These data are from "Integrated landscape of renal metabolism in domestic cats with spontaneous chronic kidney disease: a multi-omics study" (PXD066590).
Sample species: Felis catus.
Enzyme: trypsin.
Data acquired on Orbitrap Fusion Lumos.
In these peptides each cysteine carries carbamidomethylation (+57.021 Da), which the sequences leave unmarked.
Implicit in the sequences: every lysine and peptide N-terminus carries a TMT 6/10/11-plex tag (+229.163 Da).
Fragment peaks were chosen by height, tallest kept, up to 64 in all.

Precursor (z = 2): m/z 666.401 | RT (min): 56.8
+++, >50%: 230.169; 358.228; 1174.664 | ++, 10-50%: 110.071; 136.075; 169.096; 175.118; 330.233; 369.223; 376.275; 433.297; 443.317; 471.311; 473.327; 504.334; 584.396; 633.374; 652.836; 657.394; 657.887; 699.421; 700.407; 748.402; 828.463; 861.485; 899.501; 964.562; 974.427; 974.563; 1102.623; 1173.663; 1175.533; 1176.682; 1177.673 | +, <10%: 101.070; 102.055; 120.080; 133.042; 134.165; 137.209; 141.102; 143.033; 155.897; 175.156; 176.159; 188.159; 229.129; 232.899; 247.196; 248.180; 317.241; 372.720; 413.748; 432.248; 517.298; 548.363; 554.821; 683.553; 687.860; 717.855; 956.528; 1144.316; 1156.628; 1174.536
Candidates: {"QVIEEAGK": "likely", "QIVEEAGK": "long shot"}
Precursor neutral mass: 1330.787 Da
Ion assignments (top candidate):
immonium Q: 101.070
immonium E: 102.055
intact tag: 230.169
a(1): 330.233
b(1): 358.228
y(1): 376.275
y(2): 433.297
y(3): 504.334
y(4): 633.374
p-H2O(2+): 657.394
p-NH3(2+): 657.887
b(4): 699.421
b(5): 828.463
b(6): 899.501
b(7): 956.528
y(7): 974.563